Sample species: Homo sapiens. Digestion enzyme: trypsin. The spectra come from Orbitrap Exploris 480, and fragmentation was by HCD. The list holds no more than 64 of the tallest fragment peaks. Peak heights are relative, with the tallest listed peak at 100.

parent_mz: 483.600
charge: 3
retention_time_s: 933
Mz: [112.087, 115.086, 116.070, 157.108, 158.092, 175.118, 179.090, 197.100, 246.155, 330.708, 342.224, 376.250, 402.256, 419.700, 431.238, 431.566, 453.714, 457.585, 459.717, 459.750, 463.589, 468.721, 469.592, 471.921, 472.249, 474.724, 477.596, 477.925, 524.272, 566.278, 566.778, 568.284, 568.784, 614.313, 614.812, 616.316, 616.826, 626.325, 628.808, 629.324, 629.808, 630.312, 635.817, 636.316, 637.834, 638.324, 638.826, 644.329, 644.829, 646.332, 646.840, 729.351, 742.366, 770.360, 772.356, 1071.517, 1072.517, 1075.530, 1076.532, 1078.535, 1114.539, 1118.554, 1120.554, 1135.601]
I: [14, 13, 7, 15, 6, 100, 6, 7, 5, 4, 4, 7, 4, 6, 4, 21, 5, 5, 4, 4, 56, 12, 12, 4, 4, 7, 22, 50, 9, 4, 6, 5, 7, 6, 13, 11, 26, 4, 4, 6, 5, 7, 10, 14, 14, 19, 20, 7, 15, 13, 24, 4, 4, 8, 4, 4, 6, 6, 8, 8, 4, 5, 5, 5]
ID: [TMTpro]-AQREEEARR
P(correct): 0.98
Lower-ranked matches: none found
Mods: a TMTpro tag on the N-terminus
Calculated monoisotopic mass: 1447.7816 Da
Matched intensity: 34%
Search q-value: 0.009
Measured neutral mass: 1447.778 Da
Interpreted peaks: [(175.118, "y1"), (477.925, "parent-NH3+++"), (477.596, "parent-H2O+++"), (157.108, "y1-H2O"), (112.087, "imm. R-NH3"), (524.272, "b6++"), (376.250, "b1"), (629.324, "b8-NH3++"), (158.092, "y1-NH3"), (459.750, "b5++"), (402.256, "y3"), (330.708, "b3++"), (772.356, "y6-NH3")]